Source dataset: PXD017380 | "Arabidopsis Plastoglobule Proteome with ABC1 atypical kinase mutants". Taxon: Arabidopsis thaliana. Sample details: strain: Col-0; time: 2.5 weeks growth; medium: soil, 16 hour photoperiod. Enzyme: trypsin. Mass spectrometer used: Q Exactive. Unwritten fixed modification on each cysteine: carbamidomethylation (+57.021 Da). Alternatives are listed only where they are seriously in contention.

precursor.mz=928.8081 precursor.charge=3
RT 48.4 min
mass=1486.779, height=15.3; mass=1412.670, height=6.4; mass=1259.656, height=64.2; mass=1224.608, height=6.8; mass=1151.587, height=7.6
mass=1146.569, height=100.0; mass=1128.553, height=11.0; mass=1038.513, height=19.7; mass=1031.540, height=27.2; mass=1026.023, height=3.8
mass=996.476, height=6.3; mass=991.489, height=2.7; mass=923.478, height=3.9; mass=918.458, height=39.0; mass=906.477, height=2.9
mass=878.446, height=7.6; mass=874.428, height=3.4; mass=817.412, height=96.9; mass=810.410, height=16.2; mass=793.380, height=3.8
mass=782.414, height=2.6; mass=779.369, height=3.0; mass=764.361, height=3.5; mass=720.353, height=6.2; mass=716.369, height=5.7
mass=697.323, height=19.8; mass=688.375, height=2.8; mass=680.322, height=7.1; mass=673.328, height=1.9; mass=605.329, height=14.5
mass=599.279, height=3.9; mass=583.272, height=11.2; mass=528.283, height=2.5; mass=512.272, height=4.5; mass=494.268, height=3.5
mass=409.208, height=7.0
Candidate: ELVSTWPEDLQNLIDLTPDETISR
Estimated confidence: 90%
Lower-ranked matches: -
Modified residues: none
Calculated monoisotopic mass: 2783.3865 Da
Mass error: +5.7 ppm
Observed mass: 2783.402 Da
Stretches of unproven order: E1-W6, P7-Q11, E20-R24
Assignments: y5+ (605.33), y6+ (720.35), y7+ (817.41), y7++ (409.21), y8+ (918.46), y9+ (1031.54), y10+ (1146.57), y11+ (1259.66), y13+ (1486.78), b6+ (716.37), b12+ (1412.67), y10-H2O+ (1128.55), y18-H2O++ (1026.02), b5-H2O+ (512.27), PEDLQ internal (583.27), PEDLQN internal (697.32)